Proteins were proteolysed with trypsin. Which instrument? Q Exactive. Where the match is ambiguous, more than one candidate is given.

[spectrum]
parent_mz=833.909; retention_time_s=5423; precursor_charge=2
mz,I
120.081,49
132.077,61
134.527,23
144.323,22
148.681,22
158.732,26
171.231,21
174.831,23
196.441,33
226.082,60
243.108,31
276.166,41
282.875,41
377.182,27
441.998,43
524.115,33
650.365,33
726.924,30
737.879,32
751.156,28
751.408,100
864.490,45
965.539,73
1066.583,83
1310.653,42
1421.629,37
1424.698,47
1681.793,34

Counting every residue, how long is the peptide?
14 amino acid residues.

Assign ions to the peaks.
imm F at 120.081, b2-NH3 at 226.082, b2 at 243.108, y2 at 276.166, y5 at 650.365, y6 at 751.408, y7 at 864.490, y8 at 965.539, y9 at 1066.583, y11 at 1310.653, y12 at 1424.698

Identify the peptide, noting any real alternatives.
NQNDETTLTNFITR 0.99

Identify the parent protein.
Uncharacterized LOC115582431 (LOC115582431, A0A671USS1), residues 19 to 32.

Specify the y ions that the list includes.
y2, y5, y6, y7, y8, y9, y11 and y12.